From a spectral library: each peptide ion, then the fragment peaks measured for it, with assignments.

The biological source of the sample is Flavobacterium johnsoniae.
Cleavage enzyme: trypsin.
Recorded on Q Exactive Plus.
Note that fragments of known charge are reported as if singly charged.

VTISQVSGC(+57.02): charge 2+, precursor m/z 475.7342
70.066 (10)
72.081 (29) [immonium V]
74.061 (3) [immonium T]
75.056 (5)
84.045 (2) [immonium Q-NH3]
86.097 (27) [immonium L/I]
101.071 (9) [immonium Q]
116.016 (2)
120.081 (2)
128.107 (5)
133.043 (16) [immonium C(cam)]
136.076 (4)
145.060 (3) [int(SG)]
162.022 (9)
162.088 (3)
173.128 (15) [a2]
179.048 (100) [y1]
183.113 (7) [b2-H2O]
187.144 (4) [int(TI-CO)]
190.065 (2)
198.087 (2) [int(SQ-H2O)]
200.139 (2) [int(QV-CO)]
201.033 (3)
201.123 (18) [b2]
215.139 (5) [int(TI)]
216.098 (16) [int(SQ)]
218.060 (3) [y2-H2O]
228.134 (3) [int(QV)]
236.070 (62) [y2]
249.160 (2)
270.144 (3)
284.160 (3)
296.197 (12) [b3-H2O]
297.155 (4) [int(SQV-H2O)]
298.138 (2)
305.092 (2) [y3-H2O]
311.171 (4) [int(ISQ-H2O)]
315.166 (11) [int(SQV)]
323.101 (29) [y3]
329.182 (7) [int(ISQ)]
370.706 (2)
376.194 (3)
380.191 (3)
383.228 (7) [b4-H2O]
384.186 (3)
398.203 (5)
400.255 (2)
401.240 (3) [b4]
412.216 (3)
422.169 (7) [y4]
428.253 (3) [int(ISQV)]
430.228 (2) [int(TISQ)]
489.275 (3)
493.278 (2)
494.262 (2)
497.268 (3)
511.285 (9) [b5-H2O]
529.296 (6) [b5]
590.326 (6)
610.353 (2) [b6-H2O]
628.365 (2) [b6]
652.439 (4)
661.362 (3)
670.452 (5)
Match confidence: 0.99

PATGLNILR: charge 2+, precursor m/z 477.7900
70.066 (100) [immonium P]
70.324 (2)
72.081 (5)
74.061 (2) [immonium T]
84.045 (3)
84.081 (1)
86.097 (11) [immonium L/I]
101.071 (3)
120.081 (3)
129.102 (2)
136.076 (2)
141.102 (50) [a2]
158.092 (1) [y1-NH3]
169.097 (40) [b2]
173.092 (2) [int(AT)]
175.119 (14) [y1]
226.118 (1)
228.134 (1) [int(LN)]
230.114 (1) [int(ATG)]
262.151 (2)
270.144 (5) [b3]
271.177 (2) [y2-NH3]
285.157 (2) [int(GLN)]
288.202 (3) [y2]
309.156 (1) [b4-H2O]
327.167 (1) [b4]
386.203 (1) [int(TGLN)]
401.287 (3) [y3]
409.218 (2)
412.256 (1)
455.229 (1)
498.305 (1) [y4-NH3]
515.329 (10) [y4]
628.415 (7) [y5]
685.434 (29) [y6]
742.458 (2)
768.468 (1)
768.473 (3) [y7-H2O]
769.463 (2) [y7-NH3]
786.482 (80) [y7]
839.507 (18) [y8-H2O]
857.519 (60) [y8]
936.562 (18)
954.571 (8) [p]
Match confidence: 0.99